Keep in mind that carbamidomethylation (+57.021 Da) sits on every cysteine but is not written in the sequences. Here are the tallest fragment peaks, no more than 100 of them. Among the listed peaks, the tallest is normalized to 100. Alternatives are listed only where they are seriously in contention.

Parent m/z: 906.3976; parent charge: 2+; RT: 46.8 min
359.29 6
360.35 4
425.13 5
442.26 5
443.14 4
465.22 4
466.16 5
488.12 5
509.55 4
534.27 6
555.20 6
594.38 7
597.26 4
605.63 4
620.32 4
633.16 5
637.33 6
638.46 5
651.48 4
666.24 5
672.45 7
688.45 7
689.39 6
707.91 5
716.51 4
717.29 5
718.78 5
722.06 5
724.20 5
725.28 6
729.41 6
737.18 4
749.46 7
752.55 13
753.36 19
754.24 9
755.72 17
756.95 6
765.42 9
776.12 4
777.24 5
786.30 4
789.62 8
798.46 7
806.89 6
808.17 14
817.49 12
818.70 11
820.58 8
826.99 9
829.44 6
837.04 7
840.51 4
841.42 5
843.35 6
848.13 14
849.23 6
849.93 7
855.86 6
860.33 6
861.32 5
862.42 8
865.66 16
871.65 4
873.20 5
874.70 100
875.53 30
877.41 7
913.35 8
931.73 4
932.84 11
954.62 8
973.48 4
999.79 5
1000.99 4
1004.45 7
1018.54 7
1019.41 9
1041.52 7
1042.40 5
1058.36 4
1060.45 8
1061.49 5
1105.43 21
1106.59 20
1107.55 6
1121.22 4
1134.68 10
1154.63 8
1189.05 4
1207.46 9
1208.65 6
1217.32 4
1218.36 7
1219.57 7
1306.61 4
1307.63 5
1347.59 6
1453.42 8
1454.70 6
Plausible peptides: {"N(deam)GEYELSHEFVM(ox)PSR": 0.95}
Formula: C78H114N20O28S
Monoisotopic mass: 1810.7832 Da
Precursor error: -1.4 ppm
Share of listed intensity explained: 16%
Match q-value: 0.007
From protein: Uncharacterized protein (TCDM_06028, V5BCY2)
Species: Trypanosoma cruzi
Precursor neutral mass: 1810.781 Da
Residues whose order the peaks leave open: N1-G2, E5-L6, H8-E9, P13-R15
Assignments:
359.29  y3
465.22  b4
752.55  y6
755.72  y12 2+
777.24  b7-NH3
820.58  y13 2+
913.35  b8-H2O
1018.54  y8
1060.45  b9
1061.49  b9 isotope
1105.43  y9
1207.46  b10
1208.65  b10 isotope
1306.61  b11
1347.59  y11

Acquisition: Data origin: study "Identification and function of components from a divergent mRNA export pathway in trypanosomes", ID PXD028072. The sample was obtained from Trypanosoma cruzi Dm28c. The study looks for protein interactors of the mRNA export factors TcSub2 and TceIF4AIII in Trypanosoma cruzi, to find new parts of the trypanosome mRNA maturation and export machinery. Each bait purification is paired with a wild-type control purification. Conditions of this sample: strain: Dm28c; genotype: wild type. Proteins were digested with trypsin. Acquisition instrument: LTQ Orbitrap XL ETD. Fragments were measured at unit resolution, so match them within 0.5 m/z.